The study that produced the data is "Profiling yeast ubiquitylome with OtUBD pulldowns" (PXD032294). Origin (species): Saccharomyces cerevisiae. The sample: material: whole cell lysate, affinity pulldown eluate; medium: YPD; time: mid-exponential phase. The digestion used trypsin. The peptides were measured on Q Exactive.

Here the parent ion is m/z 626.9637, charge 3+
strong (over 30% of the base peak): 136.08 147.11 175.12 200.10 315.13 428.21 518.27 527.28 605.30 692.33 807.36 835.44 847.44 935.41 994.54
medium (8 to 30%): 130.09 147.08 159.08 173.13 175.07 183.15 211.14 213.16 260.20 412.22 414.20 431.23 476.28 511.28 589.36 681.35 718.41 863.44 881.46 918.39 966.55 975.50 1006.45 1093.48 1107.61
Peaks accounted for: 147.08: a_2+; 175.07: b_2+; 175.12: y_1+; 315.13: internal-AQN(+0.98); 412.22: internal-PLSN; 431.23: y_3+; 511.28: internal-PLSNV; 518.27: y_4+; 605.30: y_5+; 692.33: y_6+; 807.36: y_7+; 918.39: y_8-NH3+; 935.41: y_8+; 1006.45: y_9+; 1093.48: y_10+
Likeliest peptide: SSPLSNVTSAQN(+0.98)SSSQQR (secure)
PTMs: deamidation on N12 | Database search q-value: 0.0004 | Source protein: Transcriptional activator of sulfur metabolism MET4 (MET4, P32389) | Species: Saccharomyces cerevisiae | Observed mass: 1877.869 Da